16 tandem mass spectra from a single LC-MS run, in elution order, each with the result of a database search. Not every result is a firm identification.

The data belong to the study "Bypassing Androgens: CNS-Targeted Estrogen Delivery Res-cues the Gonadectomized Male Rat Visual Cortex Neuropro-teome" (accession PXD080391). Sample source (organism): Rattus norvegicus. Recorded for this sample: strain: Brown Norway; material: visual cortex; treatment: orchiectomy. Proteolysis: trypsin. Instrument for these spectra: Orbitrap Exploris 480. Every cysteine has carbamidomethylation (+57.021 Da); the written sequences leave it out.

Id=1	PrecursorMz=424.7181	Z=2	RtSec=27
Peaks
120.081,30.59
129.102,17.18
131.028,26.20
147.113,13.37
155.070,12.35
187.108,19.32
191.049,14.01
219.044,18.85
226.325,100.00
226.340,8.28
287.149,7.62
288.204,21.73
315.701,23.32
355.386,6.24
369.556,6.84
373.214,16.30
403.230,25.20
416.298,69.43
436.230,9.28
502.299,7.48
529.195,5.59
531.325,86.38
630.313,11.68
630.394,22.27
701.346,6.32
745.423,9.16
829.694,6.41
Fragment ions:
| m/z | ion |
|---|---|
| 288.204 | y(2) +LR |
| 416.298 | y(3) +K |
| 531.325 | y(4) +D |
Candidates, best first:
- (+42.01)-M(+15.99)AGDKLR, probability 35%
Neutral mass: 847.422 Da

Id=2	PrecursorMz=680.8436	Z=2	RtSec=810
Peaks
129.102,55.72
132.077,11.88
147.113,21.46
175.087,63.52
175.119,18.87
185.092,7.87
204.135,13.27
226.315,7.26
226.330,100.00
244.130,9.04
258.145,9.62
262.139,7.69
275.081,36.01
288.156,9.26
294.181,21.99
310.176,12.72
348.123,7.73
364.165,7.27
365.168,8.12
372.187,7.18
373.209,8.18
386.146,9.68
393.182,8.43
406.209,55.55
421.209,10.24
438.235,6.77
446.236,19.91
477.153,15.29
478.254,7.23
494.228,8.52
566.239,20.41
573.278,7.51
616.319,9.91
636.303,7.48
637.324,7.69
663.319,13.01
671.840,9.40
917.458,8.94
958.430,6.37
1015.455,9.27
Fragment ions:
| m/z | ion |
|---|---|
| 147.113 | y(1) +K |
| 373.209 | y(3) +PE |
| 917.458 | y(8) |
| 637.324 | y(11) 2+ +PMK |
| 185.092 | b(2) +SP |
| 129.102 | y(1)-H2O |
| 258.145 | y(2)-H2O |
| 671.840 | p-H2O 2+ |
Candidates, best first:
- SPMKEEAKSPEK, probability 90%
Formula: C57H97N15O21S
Mass error: +1.6 ppm
Protein match: Neurofilament heavy polypeptide (Nefh, P16884)
Location: 808-819
Neutral mass: 1359.673 Da
Order taken from the database: M3-K4, E5-S9, P10-E11

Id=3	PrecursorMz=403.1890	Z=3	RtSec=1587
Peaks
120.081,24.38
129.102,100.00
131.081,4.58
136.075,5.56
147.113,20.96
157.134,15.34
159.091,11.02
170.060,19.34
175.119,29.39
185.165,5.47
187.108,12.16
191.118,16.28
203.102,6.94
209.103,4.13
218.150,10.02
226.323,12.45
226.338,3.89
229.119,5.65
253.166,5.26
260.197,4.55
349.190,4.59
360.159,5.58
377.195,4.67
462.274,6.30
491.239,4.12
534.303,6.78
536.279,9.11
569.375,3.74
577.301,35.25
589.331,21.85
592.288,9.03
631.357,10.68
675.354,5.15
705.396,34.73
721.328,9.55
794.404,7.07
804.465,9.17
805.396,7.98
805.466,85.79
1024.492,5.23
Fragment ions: none
Candidates, best first: none found
Neutral mass: 1206.545 Da

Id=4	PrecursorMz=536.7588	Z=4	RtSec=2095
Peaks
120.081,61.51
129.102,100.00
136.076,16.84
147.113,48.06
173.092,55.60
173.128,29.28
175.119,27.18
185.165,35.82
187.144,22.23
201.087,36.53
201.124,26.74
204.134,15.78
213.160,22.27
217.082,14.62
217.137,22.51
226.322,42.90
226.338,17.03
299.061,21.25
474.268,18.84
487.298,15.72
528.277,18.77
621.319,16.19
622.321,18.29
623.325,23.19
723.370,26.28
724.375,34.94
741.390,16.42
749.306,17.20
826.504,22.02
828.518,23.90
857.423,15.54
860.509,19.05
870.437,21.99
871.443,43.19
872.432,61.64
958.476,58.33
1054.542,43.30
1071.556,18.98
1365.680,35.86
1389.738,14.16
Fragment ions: none
Candidates, best first: none found
Neutral mass: 2143.006 Da

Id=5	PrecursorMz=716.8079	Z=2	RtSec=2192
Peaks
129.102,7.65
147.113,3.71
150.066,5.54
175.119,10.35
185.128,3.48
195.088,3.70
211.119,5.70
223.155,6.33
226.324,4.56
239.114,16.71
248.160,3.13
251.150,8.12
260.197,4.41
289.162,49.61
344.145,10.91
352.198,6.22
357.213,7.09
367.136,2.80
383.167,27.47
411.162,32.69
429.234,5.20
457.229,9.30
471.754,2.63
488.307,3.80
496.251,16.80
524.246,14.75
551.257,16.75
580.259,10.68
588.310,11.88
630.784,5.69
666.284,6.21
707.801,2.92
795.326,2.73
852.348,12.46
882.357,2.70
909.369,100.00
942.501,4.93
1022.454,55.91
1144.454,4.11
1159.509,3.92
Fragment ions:
| m/z | ion |
|---|---|
| 175.119 | y(1) +R |
| 795.326 | y(7) |
| 882.357 | y(8) +S |
| 551.257 | b(4) |
| 707.801 | p-H2O 2+ |
Candidates, best first:
- PRHCSAAGCCTR, probability 50%
Neutral mass: 1431.601 Da

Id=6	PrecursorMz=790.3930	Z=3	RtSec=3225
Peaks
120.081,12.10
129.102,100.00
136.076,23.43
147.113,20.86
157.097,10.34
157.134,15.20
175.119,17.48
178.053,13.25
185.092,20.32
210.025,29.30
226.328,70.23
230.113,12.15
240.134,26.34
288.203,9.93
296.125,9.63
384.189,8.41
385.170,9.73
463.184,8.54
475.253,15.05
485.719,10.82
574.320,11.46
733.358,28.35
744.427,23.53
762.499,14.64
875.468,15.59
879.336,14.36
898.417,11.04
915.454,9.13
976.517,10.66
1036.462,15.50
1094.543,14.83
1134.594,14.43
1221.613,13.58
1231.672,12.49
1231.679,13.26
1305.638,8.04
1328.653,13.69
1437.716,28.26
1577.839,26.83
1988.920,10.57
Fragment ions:
| m/z | ion |
|---|---|
| 175.119 | y(1) +R |
| 288.203 | y(2) +L |
| 733.358 | b(13) 2+ |
| 120.081 | imm(F) |
| 136.076 | imm(Y) |
Candidates, best first:
- QQKGEFAIEGYDVRMNNTLR, probability 50%
- LDVYFEYEEKIM(+15.99)SKTTLDK selected as M+1, probability 10%
More than one sequence is compatible with the scan.
Neutral mass: 2368.157 Da

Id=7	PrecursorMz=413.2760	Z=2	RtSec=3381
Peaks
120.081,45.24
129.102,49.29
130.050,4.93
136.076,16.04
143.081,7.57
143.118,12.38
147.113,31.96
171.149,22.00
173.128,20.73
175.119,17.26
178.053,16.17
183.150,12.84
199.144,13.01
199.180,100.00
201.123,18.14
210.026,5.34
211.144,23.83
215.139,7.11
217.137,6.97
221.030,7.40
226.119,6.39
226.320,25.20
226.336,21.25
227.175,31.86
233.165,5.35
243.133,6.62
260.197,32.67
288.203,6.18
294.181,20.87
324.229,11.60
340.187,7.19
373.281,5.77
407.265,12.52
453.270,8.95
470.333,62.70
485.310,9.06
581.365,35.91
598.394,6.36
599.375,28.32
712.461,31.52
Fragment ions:
| m/z | ion |
|---|---|
| 147.113 | y(1) +K |
| 260.197 | y(2) +L |
| 373.281 | y(3) +L |
| 470.333 | y(4) +P |
| 599.375 | y(5) +E |
| 712.461 | y(6) +L |
| 227.175 | b(2) +LL |
| 453.270 | b(4) +EP |
| 129.102 | y(1)-H2O |
| 581.365 | y(5)-H2O |
| 199.180 | a(2) |
| 183.150 | PL-CO internal |
| 211.144 | PL internal |
| 215.139 | LE-CO internal |
| 243.133 | LE internal |
| 324.229 | PLL internal |
| 340.187 | LEP internal |
Candidates, best first:
- LLEPLLK, probability 90%
Formula: C40H72N8O10
Mass error: +0.4 ppm
Neutral mass: 824.537 Da
Order taken from the database: none

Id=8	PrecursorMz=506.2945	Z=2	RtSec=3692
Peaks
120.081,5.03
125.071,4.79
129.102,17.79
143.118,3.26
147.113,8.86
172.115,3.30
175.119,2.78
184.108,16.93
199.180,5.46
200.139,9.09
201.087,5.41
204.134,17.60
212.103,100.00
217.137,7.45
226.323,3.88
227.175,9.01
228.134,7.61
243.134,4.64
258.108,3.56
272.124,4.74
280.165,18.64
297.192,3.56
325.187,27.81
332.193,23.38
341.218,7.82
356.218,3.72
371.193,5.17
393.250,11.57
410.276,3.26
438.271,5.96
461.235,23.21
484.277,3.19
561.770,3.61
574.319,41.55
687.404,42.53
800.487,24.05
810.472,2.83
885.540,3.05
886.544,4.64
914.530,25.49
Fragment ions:
| m/z | ion |
|---|---|
| 147.113 | y(1) +K |
| 574.319 | y(6) |
| 687.404 | y(7) +L |
| 228.134 | b(2) +VQ |
| 325.187 | b(3) +P |
| 438.271 | b(4) +L |
| 129.102 | y(1)-H2O |
| 200.139 | a(2) |
| 297.192 | a(3) |
| 410.276 | a(4) |
Candidates, best first:
- VQPLAPGTTK, probability 35%
Neutral mass: 1010.574 Da

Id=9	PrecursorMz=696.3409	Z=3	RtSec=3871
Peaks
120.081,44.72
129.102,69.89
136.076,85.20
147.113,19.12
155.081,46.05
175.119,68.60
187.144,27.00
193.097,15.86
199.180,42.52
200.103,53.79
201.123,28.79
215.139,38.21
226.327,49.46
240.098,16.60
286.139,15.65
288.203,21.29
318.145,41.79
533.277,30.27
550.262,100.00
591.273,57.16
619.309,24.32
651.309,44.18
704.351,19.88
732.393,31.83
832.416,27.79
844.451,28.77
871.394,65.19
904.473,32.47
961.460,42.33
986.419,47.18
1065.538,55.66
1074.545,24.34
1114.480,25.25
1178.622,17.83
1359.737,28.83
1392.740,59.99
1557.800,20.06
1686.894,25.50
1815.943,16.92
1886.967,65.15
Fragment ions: none
Candidates, best first: unidentified
Neutral mass: 2086.001 Da

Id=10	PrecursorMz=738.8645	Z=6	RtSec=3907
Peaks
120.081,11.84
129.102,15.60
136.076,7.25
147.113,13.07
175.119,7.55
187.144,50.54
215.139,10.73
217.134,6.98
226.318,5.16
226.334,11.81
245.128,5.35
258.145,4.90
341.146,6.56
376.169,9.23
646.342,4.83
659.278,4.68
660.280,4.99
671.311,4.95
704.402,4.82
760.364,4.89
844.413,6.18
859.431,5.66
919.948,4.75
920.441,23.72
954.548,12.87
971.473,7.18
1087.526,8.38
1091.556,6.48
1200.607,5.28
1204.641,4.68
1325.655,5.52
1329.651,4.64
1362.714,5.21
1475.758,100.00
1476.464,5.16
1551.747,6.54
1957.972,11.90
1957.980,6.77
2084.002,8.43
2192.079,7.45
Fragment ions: none
Candidates, best first: unidentified
Neutral mass: 4427.143 Da

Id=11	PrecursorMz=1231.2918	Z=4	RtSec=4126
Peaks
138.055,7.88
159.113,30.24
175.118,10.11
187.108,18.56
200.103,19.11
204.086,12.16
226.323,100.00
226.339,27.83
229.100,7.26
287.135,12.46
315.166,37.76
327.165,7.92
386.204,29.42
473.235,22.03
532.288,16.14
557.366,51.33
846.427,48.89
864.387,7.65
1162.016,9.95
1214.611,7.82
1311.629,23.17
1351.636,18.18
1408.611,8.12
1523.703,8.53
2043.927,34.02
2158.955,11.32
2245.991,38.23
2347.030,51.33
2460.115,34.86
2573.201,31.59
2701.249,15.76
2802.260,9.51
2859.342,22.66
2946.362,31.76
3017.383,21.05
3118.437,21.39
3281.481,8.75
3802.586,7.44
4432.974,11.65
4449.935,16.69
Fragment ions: none
Candidates, best first: not identified
Neutral mass: 4921.138 Da

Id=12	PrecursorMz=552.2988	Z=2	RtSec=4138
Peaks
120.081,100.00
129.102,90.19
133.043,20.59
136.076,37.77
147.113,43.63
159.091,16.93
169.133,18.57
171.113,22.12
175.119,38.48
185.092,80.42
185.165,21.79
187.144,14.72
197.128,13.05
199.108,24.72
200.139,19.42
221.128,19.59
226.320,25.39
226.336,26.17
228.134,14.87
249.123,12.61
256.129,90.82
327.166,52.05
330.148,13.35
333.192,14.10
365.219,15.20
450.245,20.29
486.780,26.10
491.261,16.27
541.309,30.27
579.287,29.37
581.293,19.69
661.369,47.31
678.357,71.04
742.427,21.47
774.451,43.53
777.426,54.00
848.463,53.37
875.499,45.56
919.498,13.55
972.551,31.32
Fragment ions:
| m/z | ion |
|---|---|
| 175.119 | y(1) +R |
| 450.245 | y(3) +FQ |
| 579.287 | y(4) +E |
| 678.357 | y(5) +V |
| 777.426 | y(6) +V |
| 848.463 | y(7) +A |
| 919.498 | y(8) +A |
| 185.092 | b(2) +(+42.01)-AA |
| 256.129 | b(3) +A |
| 327.166 | b(4) +A |
| 228.134 | a(3) |
| 171.113 | AV internal |
| 120.081 | imm(F) |
Candidates, best first:
- (+42.01)-AAAAVVEFQR, probability 90%
Formula: C49H78N14O15
Mass error: +5.4 ppm
Neutral mass: 1102.583 Da
Order taken from the database: A1-A2, F8-Q9

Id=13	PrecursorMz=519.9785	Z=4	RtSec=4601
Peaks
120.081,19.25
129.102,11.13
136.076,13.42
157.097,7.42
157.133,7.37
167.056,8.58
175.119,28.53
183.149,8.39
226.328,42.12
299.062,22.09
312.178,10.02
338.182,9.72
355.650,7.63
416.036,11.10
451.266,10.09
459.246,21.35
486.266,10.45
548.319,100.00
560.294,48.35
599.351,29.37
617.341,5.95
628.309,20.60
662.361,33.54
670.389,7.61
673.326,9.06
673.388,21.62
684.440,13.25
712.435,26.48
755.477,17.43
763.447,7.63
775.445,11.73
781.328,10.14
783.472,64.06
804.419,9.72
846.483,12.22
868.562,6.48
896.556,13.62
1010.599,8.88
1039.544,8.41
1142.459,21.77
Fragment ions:
| m/z | ion |
|---|---|
| 175.119 | y(1) +R |
| 312.178 | y(2) +H |
| 459.246 | y(3) +F |
| 560.294 | y(4) +T |
| 804.419 | y(6) +ML |
| 355.650 | b(6) 2+ |
| 781.328 | b(7) +A |
| 1142.459 | b(10) +MET |
| 157.097 | a(2) |
| 120.081 | imm(F) |
Candidates, best first:
- PSQMEHAMETMMLTFHR, probability 90%
Formula: C87H137N25O26S4
Mass error: -9.6 ppm
Neutral mass: 2075.885 Da
Order taken from the database: P1-H6, M8-T10, M12-L13
Another precursor seems to contribute: TIRDIIALNPLYR (3+), giving y(2) 338.182, y(3) 451.266, b(4) 486.266, y(4) 548.319, b(5) 599.351, y(5) 662.361, b(6) 712.435, y(6) 775.445, b(7) 783.472, y(7) 846.483, b(8) 896.556, b(9) 1010.599

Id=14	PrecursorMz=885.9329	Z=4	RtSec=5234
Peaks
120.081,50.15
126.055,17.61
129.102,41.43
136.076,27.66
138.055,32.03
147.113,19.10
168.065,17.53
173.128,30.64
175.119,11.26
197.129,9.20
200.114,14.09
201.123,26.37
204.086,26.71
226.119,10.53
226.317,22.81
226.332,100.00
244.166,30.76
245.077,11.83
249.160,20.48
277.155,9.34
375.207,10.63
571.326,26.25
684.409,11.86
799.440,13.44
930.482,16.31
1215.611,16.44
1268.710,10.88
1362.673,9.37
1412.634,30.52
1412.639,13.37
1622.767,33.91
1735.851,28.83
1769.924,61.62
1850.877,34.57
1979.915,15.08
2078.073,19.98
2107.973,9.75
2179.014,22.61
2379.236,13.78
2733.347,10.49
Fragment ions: none
Candidates, best first: unidentified
Neutral mass: 3539.702 Da

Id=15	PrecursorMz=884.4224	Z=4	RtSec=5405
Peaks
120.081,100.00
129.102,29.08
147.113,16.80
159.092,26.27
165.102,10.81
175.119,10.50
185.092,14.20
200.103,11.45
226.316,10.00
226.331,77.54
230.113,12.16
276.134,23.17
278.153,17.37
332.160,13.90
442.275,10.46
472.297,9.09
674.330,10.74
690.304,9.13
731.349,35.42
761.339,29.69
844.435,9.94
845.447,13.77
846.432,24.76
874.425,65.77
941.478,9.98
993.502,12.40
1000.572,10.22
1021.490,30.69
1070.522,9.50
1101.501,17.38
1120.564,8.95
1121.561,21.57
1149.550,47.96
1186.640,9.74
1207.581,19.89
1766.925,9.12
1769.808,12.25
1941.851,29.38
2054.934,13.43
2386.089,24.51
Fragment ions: none
Candidates, best first: not identified
Neutral mass: 3533.660 Da
Several fragments fit a peptide of similar m/z: FRCPEALFQPSFLGMESCGIHETTFNSIMK (4+), giving y(1) 147.113, y(2) 278.153, b(5) 690.304, b(6) 761.339, b(7) 874.425, y(8) 941.478, b(8) 1021.490, y(9) 1070.522, b(9) 1149.550, y(10) 1207.581, y(17) 1941.851, y(18) 2054.934, y(21) 2386.089

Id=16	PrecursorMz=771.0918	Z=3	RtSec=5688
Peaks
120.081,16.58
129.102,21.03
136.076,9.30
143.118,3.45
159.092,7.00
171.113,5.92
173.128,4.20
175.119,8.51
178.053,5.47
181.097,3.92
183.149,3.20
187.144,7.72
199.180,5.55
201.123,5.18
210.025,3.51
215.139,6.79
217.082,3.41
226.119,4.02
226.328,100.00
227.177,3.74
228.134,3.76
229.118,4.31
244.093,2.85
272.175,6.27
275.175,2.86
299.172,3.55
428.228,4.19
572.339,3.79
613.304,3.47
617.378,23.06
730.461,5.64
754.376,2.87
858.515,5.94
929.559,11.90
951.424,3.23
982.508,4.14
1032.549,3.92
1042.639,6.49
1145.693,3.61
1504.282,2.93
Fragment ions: none
Candidates, best first: not identified
Neutral mass: 2310.254 Da